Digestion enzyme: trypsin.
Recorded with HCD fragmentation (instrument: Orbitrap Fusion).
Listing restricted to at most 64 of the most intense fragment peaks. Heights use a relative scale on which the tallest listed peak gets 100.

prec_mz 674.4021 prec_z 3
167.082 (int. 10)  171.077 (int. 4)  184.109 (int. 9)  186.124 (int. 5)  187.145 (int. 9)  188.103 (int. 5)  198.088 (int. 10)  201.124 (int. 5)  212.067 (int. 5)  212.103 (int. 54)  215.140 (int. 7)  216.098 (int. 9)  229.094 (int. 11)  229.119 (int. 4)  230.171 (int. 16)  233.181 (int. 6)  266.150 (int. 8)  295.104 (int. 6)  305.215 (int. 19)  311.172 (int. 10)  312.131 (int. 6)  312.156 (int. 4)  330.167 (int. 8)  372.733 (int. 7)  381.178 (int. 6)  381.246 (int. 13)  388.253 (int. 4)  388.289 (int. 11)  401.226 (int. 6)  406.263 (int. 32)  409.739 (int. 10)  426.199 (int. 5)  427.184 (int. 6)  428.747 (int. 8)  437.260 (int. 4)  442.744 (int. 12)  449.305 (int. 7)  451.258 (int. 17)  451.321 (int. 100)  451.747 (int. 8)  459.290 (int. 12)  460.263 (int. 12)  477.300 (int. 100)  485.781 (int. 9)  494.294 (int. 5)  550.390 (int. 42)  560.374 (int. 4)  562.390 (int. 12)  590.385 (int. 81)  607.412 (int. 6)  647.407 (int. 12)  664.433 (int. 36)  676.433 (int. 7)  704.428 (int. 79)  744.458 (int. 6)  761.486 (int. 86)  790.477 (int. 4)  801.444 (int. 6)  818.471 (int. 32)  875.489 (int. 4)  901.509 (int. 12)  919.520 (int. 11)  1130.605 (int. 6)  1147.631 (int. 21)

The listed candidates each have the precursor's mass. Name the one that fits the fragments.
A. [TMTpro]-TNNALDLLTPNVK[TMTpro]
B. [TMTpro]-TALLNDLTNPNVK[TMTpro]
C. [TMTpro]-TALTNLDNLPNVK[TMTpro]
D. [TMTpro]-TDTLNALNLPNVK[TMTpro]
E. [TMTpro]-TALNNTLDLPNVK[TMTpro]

E = [TMTpro]-TALNNTLDLPNVK[TMTpro].

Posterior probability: 0.99
Peak identities: 451.321 y1 +K[TMTpro]; 550.390 y2 +V; 664.433 y3 +N; 761.486 y4 +P; 381.246 y4 2+; 406.263 b1 +[TMTpro]-T; 477.300 b2 +A; 590.385 b3 +L; 704.428 b4 +N; 818.471 b5 +N; 919.520 b6 +T; 1147.631 b8 +LD; 647.407 y3-NH3; 744.458 y4-NH3; 372.733 y4-NH3 2+; 459.290 b2-H2O; 801.444 b5-NH3; 901.509 b6-H2O; 1130.605 b8-NH3; 449.305 a2; 562.390 a3; 676.433 a4; 790.477 a5; 184.109 internal PN-CO; 187.145 internal TL-CO; 188.103 internal NT-CO; 198.088 internal NT-H2O; 201.124 internal LD-CO; 212.103 internal PN; 215.140 internal TL; 216.098 internal NT; 229.094 internal NN; 229.119 internal LD; 311.172 internal PNV; 312.156 internal TLD-H2O; 330.167 internal TLD; 305.215 cleaved tag